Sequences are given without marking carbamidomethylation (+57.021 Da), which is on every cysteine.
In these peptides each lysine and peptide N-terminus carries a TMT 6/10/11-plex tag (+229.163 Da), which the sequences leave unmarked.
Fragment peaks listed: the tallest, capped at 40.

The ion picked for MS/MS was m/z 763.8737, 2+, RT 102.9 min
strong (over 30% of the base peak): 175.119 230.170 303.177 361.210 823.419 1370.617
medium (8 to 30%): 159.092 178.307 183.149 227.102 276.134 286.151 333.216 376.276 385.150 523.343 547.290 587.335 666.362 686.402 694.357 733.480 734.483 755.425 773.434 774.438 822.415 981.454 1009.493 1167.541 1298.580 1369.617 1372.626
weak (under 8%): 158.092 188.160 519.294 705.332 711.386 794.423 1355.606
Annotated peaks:
mz,ion
175.119,y1
303.177,y2
705.332,y5
361.210,b1
547.290,b2
694.357,b3
822.415,b4
158.092,y1-NH3
286.151,y2-NH3
333.216,a1
519.294,a2
666.362,a3
794.423,a4
159.092,imm W
230.170,whole tag
823.419,b4 M+1
Best match: MWFQWSEQR
Match confidence: high
Other contenders: none
Mods: only the fixed ones
Molecular formula: C68[13C]4H100N17[15N]O17S
Theoretical neutral mass: 1525.7339 Da
Cleavages seen: 6 of 8
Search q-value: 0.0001
Protein match: Surfeit locus protein 4 (Surf4, Q64310)

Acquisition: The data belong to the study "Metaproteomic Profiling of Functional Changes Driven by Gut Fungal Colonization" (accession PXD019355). Origin (species): Mus musculus. The sample: material: jejunal tissue. Digestion enzyme: trypsin. The peptide ions were fragmented by HCD; the mass spectrometer was Orbitrap Fusion Lumos.